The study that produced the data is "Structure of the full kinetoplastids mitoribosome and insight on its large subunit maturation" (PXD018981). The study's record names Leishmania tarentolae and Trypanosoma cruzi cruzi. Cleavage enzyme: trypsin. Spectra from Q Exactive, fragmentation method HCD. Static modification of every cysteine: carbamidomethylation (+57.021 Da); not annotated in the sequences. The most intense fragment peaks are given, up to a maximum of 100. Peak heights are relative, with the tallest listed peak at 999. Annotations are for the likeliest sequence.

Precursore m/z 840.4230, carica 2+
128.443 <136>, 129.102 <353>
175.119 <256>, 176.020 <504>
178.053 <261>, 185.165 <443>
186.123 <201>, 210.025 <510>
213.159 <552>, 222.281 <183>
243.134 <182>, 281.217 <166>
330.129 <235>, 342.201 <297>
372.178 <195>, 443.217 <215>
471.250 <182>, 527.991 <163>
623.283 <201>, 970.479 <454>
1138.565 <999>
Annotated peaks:
y1 +R 175.119
y5 623.283
y8 +PHL 970.479
y10 +PA 1138.565
b2 +VL 213.159
b3 +E 342.201
b4 +E 471.250
a2 185.165
internal-LE 243.134
internal-EEA 330.129
internal-LEE 372.178
Best match: VLEEAPAPHLSMETR
Confidence: secure
Mods: none
Calculated mass: 1678.8349 Da
Intensity explained: 60%
Bonds covered: 7 of 14
Protein match: Methylcrotonoyl-coa carboxylase biotinylated subunitprotein-like protein (LtaPh_3136200, A0A640KPA4)
Protein's organism: Leishmania tarentolae
Order not fixed by the main ion series: V1-L2, P6-A7, P8-L10, S11-T14